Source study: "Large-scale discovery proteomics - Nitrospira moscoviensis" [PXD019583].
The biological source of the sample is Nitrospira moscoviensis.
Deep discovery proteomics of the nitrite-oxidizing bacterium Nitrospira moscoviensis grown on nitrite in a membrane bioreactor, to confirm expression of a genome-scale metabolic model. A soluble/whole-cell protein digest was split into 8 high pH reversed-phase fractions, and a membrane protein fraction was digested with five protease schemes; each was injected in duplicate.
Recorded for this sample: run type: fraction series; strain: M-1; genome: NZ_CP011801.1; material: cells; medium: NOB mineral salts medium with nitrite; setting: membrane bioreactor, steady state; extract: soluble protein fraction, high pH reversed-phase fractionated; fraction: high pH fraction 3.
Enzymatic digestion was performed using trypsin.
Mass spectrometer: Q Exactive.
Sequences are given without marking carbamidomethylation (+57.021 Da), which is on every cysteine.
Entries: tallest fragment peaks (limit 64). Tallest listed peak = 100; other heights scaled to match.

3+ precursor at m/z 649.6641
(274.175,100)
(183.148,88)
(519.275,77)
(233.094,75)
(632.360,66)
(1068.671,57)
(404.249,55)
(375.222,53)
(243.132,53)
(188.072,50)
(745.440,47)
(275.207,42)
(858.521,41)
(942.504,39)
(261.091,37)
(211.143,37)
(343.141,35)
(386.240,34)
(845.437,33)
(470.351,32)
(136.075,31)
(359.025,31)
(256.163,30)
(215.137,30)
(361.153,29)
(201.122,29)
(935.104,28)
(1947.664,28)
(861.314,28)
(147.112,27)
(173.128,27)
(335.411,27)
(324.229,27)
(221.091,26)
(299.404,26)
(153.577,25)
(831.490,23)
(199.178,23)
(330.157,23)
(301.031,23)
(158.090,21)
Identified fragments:
147.11: y1
275.21: y2
404.25: y3
519.28: y4
632.36: y5
745.44: y6
858.52: y7
1068.67: y9
261.09: b2
386.24: y3-H2O
861.31: b7-H2O
233.09: a2
324.23: PLI internal
343.14: CSL-H2O internal
361.15: CSL internal
Suggested sequence: MECSLEEPLILIN[Deamidated]EKK (confidence 0.99)
Chemical formula: C84H143N19O29S2
Explained intensity: 42%
Bond coverage: 9 of 15
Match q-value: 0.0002
Species: Nitrospira moscoviensis